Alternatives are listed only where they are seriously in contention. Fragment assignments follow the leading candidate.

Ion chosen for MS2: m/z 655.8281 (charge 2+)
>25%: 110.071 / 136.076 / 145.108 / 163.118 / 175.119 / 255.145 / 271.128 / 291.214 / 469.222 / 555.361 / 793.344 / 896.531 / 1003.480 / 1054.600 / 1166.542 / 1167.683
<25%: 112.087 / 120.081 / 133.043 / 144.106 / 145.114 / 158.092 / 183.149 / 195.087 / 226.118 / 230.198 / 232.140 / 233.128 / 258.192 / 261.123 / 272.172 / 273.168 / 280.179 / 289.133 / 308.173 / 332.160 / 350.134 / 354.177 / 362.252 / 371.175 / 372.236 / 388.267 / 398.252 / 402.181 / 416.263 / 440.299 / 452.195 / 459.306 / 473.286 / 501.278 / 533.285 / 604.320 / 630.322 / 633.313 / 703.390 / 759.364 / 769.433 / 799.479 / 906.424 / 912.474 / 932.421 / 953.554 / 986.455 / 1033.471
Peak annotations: [(175.119, "y1"), (232.140, "y2"), (633.313, "y5"), (793.344, "y6"), (906.424, "y7"), (1003.480, "y8"), (308.173, "b1"), (158.092, "y1-NH3"), (986.455, "y8-NH3"), (280.179, "a1"), (371.175, "int PIC[Carbamidomethyl]"), (402.181, "int C[Carbamidomethyl]LQ"), (112.087, "imm(R-NH3)"), (133.043, "imm(C(cam))"), (136.076, "imm(Y)"), (145.108, "cleaved tag")]
Putative peptide: [iTRAQ4plex]-YPIC[Carbamidomethyl]LQC[Carbamidomethyl]GR (prob. 99%)
PTMs: an iTRAQ 4-plex tag on the N-terminus, carbamidomethylation on C4 and carbamidomethylation on C7
Formula: C53[13C]3H91N16[15N]O15S2
Precursor error: +1.8 ppm
Intensity explained: 34%
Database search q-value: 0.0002
Order not shown by the fragments: L5-C7

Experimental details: Taxon: Mus musculus. Experimental condition: material: sperm; itraq mix: Cmtm4 knockout and wild type. Digestion was done with trypsin. Measurements were performed with Q Exactive as the instrument.